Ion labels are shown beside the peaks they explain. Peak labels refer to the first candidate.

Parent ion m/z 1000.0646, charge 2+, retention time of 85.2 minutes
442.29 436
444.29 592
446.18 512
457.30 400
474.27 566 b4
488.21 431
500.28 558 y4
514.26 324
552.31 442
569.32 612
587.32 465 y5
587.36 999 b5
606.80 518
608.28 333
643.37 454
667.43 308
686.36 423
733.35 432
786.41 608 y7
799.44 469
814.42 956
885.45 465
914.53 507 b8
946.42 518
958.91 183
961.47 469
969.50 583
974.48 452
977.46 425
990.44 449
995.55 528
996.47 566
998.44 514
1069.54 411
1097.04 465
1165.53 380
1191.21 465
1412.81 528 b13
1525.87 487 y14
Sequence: VLNFLVDLLSVAQSPDLR - 90%
Formula: C91H151N23O27 | Calculated mass: 1998.1150 Da | Mass error: -0.2 ppm | Explained intensity: 25% | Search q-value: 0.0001 | Neutral mass: 1998.115 Da | Residues whose order the peaks leave open: V1-F4, V6-L8, L9-V11, A12-Q13, P15-R18

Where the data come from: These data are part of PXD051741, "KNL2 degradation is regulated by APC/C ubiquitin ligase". The sample material stems from Arabidopsis thaliana. The sample: extract: IgG bead affinity purification, in-gel tryptic digest. Digestion of the proteins employed trypsin. The mass spectrometer was maXis.